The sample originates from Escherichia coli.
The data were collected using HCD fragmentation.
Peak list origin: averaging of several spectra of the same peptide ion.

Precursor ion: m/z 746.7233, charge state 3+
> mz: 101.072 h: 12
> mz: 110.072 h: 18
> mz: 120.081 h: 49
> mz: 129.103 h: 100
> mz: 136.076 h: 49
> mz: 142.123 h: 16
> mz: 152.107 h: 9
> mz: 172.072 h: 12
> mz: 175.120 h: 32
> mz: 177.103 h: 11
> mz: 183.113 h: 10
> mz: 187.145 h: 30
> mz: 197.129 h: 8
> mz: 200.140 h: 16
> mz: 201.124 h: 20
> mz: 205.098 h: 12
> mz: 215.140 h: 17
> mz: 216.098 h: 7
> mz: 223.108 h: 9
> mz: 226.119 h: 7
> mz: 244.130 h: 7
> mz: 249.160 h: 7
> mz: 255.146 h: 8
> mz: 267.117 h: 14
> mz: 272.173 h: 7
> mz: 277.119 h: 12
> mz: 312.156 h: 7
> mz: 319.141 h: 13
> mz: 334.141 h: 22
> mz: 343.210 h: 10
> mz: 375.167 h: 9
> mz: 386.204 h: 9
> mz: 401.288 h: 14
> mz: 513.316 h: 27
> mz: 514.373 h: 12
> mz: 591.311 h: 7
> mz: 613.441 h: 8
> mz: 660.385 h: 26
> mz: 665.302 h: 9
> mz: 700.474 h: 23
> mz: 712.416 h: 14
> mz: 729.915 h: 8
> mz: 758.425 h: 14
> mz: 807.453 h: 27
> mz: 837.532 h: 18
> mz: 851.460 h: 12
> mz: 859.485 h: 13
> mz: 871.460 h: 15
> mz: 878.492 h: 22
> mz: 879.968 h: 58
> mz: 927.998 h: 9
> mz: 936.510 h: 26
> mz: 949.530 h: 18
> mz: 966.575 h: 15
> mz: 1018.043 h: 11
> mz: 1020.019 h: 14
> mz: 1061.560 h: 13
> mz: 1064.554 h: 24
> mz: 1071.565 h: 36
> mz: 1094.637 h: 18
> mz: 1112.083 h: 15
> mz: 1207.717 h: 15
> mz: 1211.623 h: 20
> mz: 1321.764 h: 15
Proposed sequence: AKGEVADIDKFDAAFFGIAPR [99%]
PTMs: none
Elemental formula: C103H156N26O30
Explained intensity: 30%
Bond coverage: 12 of 20
Annotated peaks:
120.08,b3-18^2
175.12,y1
183.11,b2-17
200.14,b2
255.15,y2-17
272.17,y2
334.14,int. FDA
343.21,y3
386.20,b4
513.32,y5
660.39,y6
807.45,y7
878.49,y8
949.53,y9
1020.02,y19^2
1064.55,y10
1211.62,y11